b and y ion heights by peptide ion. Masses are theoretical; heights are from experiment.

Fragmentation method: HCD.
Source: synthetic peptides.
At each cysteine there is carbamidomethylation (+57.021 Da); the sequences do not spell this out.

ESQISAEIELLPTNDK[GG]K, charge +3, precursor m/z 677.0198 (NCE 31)
#1 mass_to_charge 147.113, intensity 3, id y1
#2 mass_to_charge 217.082, intensity 6, id b2
#3 mass_to_charge 345.140, intensity 5, id b3
#4 mass_to_charge 408.714, intensity 33, id y6++
#5 mass_to_charge 458.225, intensity 4, id b4
#6 mass_to_charge 465.256, intensity 4, id y7++
#7 mass_to_charge 504.278, intensity 3, id y3
#8 mass_to_charge 545.257, intensity 1, id b5
#9 mass_to_charge 616.294, intensity 2, id b6
#10 mass_to_charge 618.321, intensity 6, id y4
#11 mass_to_charge 719.368, intensity 9, id y5
#12 mass_to_charge 745.336, intensity 8, id b7
#13 mass_to_charge 816.421, intensity 100, id y6
#14 mass_to_charge 858.420, intensity 9, id b8
#15 mass_to_charge 929.505, intensity 13, id y7
#16 mass_to_charge 987.463, intensity 13, id b9
#17 mass_to_charge 1042.589, intensity 6, id y8
#18 mass_to_charge 1100.547, intensity 4, id b10
#19 mass_to_charge 1171.632, intensity 2, id y9

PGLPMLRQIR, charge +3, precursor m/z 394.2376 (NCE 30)
#1 mass_to_charge 155.081, intensity 16, id b2
#2 mass_to_charge 175.119, intensity 8, id y1
#3 mass_to_charge 268.166, intensity 3, id b3
#4 mass_to_charge 408.747, intensity 1, id y6++
#5 mass_to_charge 416.262, intensity 2, id y3
#6 mass_to_charge 457.274, intensity 50, id y7++
#7 mass_to_charge 513.816, intensity 14, id y8++
#8 mass_to_charge 542.326, intensity 100, id y9++

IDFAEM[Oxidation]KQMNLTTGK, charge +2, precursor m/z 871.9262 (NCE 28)
#1 mass_to_charge 204.134, intensity 31, id y2
#2 mass_to_charge 229.118, intensity 15, id b2
#3 mass_to_charge 305.182, intensity 46, id y3
#4 mass_to_charge 376.187, intensity 23, id b3
#5 mass_to_charge 406.230, intensity 46, id y4
#6 mass_to_charge 519.314, intensity 15, id y5
#7 mass_to_charge 576.266, intensity 15, id b5
#8 mass_to_charge 584.297, intensity 8, id y10++
#9 mass_to_charge 612.773, intensity 8, id b10++
#10 mass_to_charge 633.357, intensity 23, id y6
#11 mass_to_charge 684.336, intensity 15, id y12++
#12 mass_to_charge 757.871, intensity 100, id y13++
#13 mass_to_charge 764.397, intensity 23, id y7
#14 mass_to_charge 815.384, intensity 31, id y14++
#15 mass_to_charge 851.397, intensity 8, id b7
#16 mass_to_charge 892.456, intensity 31, id y8
#17 mass_to_charge 979.455, intensity 8, id b8
#18 mass_to_charge 1020.551, intensity 23, id y9
#19 mass_to_charge 1167.586, intensity 23, id y10
#20 mass_to_charge 1224.539, intensity 8, id b10
#21 mass_to_charge 1296.629, intensity 15, id y11
#22 mass_to_charge 1438.671, intensity 8, id b12

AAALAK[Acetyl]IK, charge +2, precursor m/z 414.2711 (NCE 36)
#1 mass_to_charge 143.081, intensity 100, id b2
#2 mass_to_charge 147.113, intensity 13, id y1
#3 mass_to_charge 214.119, intensity 31, id b3
#4 mass_to_charge 260.197, intensity 34, id y2
#5 mass_to_charge 307.715, intensity 3, id y5++
#6 mass_to_charge 327.203, intensity 3, id b4
#7 mass_to_charge 430.302, intensity 37, id y3
#8 mass_to_charge 501.340, intensity 83, id y4
#9 mass_to_charge 614.424, intensity 32, id y5
#10 mass_to_charge 685.461, intensity 28, id y6
#11 mass_to_charge 756.498, intensity 4, id y7

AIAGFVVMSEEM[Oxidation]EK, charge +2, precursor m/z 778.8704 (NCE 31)
#1 mass_to_charge 147.113, intensity 6, id y1
#2 mass_to_charge 185.128, intensity 57, id b2
#3 mass_to_charge 256.166, intensity 13, id b3
#4 mass_to_charge 313.187, intensity 16, id b4
#5 mass_to_charge 423.191, intensity 17, id y3
#6 mass_to_charge 460.255, intensity 17, id b5
#7 mass_to_charge 552.233, intensity 16, id y4
#8 mass_to_charge 559.324, intensity 15, id b6
#9 mass_to_charge 681.276, intensity 16, id y5
#10 mass_to_charge 768.308, intensity 51, id y6
#11 mass_to_charge 899.349, intensity 83, id y7
#12 mass_to_charge 998.417, intensity 100, id y8
#13 mass_to_charge 1097.485, intensity 55, id y9
#14 mass_to_charge 1244.554, intensity 10, id y10
#15 mass_to_charge 1301.575, intensity 20, id y11
#16 mass_to_charge 1372.612, intensity 21, id y12